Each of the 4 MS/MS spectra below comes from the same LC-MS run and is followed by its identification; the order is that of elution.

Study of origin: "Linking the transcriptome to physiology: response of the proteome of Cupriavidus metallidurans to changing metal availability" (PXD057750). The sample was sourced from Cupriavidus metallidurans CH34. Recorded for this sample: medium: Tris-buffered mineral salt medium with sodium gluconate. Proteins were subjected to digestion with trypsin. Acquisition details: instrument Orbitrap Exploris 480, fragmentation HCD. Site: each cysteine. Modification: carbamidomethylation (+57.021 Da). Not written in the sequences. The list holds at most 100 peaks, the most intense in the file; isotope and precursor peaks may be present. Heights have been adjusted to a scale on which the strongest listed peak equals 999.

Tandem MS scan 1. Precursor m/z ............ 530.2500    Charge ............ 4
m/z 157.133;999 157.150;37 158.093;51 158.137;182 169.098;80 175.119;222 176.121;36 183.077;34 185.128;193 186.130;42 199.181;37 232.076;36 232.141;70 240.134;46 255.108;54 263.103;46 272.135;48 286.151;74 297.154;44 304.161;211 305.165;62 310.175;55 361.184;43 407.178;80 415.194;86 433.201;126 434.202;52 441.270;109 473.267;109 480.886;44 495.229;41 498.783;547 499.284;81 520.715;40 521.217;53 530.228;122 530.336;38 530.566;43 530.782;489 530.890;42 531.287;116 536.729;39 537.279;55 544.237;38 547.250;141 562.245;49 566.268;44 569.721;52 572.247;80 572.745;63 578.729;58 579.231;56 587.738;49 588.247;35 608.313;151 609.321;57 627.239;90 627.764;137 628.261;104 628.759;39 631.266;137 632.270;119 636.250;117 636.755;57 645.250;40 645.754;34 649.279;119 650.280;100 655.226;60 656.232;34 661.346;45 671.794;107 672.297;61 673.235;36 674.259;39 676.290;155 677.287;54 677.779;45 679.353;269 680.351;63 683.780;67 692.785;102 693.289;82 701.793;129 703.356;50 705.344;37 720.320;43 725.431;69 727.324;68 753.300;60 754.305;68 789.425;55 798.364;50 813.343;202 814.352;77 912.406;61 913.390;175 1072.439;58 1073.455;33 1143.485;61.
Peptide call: LATHGGAAPAQACVHEGEEGR
Conf.: 99%
Modified residues: only the fixed ones
Calculated monoisotopic mass: 2116.9708 Da
Matched intensity: 44%
Protein's organism: Cupriavidus metallidurans
Annotated peaks: [(157.133, "a2"), (158.093, "y1-NH3"), (158.137, "a2 isotope"), (169.098, "int AP"), (175.119, "y1"), (176.121, "y1 isotope"), (185.128, "b2"), (186.130, "b2 isotope"), (232.076, "int AC"), (232.141, "y2"), (240.134, "int AAP"), (297.154, "int PAQ"), (361.184, "y3"), (407.178, "y7++"), (536.729, "y9++"), (537.279, "b6"), (547.250, "y5"), (572.247, "y10++"), (572.745, "y10++ isotope"), (608.313, "b7"), (609.321, "b7 isotope"), (627.764, "y11-NH3++"), (628.261, "y11-NH3++ isotope"), (628.759, "y11-NH3++ 2nd isotope"), (661.346, "b8-H2O"), (671.794, "y12++"), (672.297, "y12++ isotope"), (676.290, "y6"), (677.287, "y6 isotope"), (679.353, "b8"), (680.351, "b8 isotope"), (720.320, "y13++"), (813.343, "y7"), (814.352, "y7 isotope"), (1072.439, "y9"), (1143.485, "y10")]

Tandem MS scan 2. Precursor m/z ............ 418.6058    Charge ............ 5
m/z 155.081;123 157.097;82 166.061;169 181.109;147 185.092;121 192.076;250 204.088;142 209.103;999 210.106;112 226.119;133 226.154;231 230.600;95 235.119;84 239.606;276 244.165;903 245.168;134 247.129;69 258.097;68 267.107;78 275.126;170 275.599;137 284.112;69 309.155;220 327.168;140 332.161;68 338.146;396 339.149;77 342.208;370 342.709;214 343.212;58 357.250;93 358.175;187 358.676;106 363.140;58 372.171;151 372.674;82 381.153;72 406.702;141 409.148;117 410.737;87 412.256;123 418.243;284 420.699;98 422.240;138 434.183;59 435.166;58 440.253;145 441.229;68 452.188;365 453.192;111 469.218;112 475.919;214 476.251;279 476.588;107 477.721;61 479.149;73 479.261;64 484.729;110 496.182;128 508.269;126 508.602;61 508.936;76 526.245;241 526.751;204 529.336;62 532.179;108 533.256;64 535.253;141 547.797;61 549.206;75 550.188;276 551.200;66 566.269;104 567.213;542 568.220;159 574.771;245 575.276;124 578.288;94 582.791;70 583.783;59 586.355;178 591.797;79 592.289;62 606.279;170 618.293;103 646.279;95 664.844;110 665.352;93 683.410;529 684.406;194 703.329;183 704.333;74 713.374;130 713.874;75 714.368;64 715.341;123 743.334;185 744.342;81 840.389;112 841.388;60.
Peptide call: AHENDPPSFHHHPGATLPK
Conf.: 99%
Modified residues: none
Calculated monoisotopic mass: 2087.9926 Da
Matched intensity: 66%
Protein's organism: Cupriavidus metallidurans
Annotated peaks: [(155.081, "int PG"), (157.097, "int PS-CO"), (181.109, "a2"), (185.092, "int PS"), (209.103, "b2"), (210.106, "b2 isotope"), (226.119, "int PGA"), (226.154, "y2-H2O"), (235.119, "int HP"), (244.165, "y2"), (245.168, "y2 isotope"), (247.129, "int HH-CO"), (267.107, "int HE"), (275.126, "int HH"), (275.599, "b5-NH3++"), (284.112, "b5++"), (327.168, "int PGAT"), (332.161, "int PSF"), (338.146, "b3"), (339.149, "b3 isotope"), (342.208, "y7++"), (342.709, "y7++ isotope"), (343.212, "y7++ 2nd isotope"), (357.250, "y3"), (363.140, "int HEN-H2O"), (381.153, "int HEN"), (410.737, "y8++"), (434.183, "b4-H2O"), (435.166, "b4-NH3"), (440.253, "int PGATL"), (452.188, "b4"), (453.192, "b4 isotope"), (469.218, "int PSFH"), (475.919, "y13+++"), (476.251, "y13+++ isotope"), (476.588, "y13+++ 2nd isotope"), (479.261, "y9++"), (496.182, "int HEND"), (508.269, "y14+++"), (508.602, "y14+++ isotope"), (508.936, "y14+++ 2nd isotope"), (529.336, "y5"), (547.797, "y10++"), (549.206, "b5-H2O"), (550.188, "b5-NH3"), (566.269, "int PPSFH"), (567.213, "b5"), (568.220, "b5 isotope"), (586.355, "y6"), (606.279, "int PSFHH"), (664.844, "y12++"), (665.352, "y12++ isotope"), (683.410, "y7"), (703.329, "int PPSFHH"), (704.333, "int PPSFHH isotope"), (713.374, "y13++"), (713.874, "y13++ isotope"), (743.334, "int PSFHHH"), (744.342, "int PSFHHH isotope")]

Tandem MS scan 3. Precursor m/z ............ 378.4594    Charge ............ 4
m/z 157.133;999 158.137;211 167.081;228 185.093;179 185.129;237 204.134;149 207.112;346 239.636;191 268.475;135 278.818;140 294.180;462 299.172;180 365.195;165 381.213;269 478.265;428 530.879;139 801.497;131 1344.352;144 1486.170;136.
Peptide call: AINIHHSFLPSFK
Conf.: 90%
Modified residues: none
Calculated monoisotopic mass: 1509.8092 Da
Matched intensity: 73%
Protein's organism: Cupriavidus metallidurans
Annotated peaks: [(157.133, "a2"), (158.137, "a2 isotope"), (167.081, "int PS-H2O"), (185.093, "int PS"), (185.129, "b2"), (239.636, "y4++"), (294.180, "y2"), (299.172, "b3"), (365.195, "int NIH"), (381.213, "y3"), (478.265, "y4")]

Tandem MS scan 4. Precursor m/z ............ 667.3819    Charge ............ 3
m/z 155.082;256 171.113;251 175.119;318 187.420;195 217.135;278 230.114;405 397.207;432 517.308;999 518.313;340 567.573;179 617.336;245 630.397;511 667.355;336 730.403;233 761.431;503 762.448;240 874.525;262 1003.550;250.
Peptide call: FEGGLILPGLELMLGTLAR
Conf.: 90%
Modified residues: none
Calculated monoisotopic mass: 1999.1176 Da
Matched intensity: 74%
Protein's organism: Cupriavidus metallidurans
Annotated peaks: [(155.082, "int PG"), (171.113, "int GL"), (175.119, "y1"), (397.207, "int PGLE"), (517.308, "y5"), (518.313, "y5 isotope"), (617.336, "b6"), (630.397, "y6"), (730.403, "b7"), (761.431, "y7"), (874.525, "y8"), (1003.550, "y9")]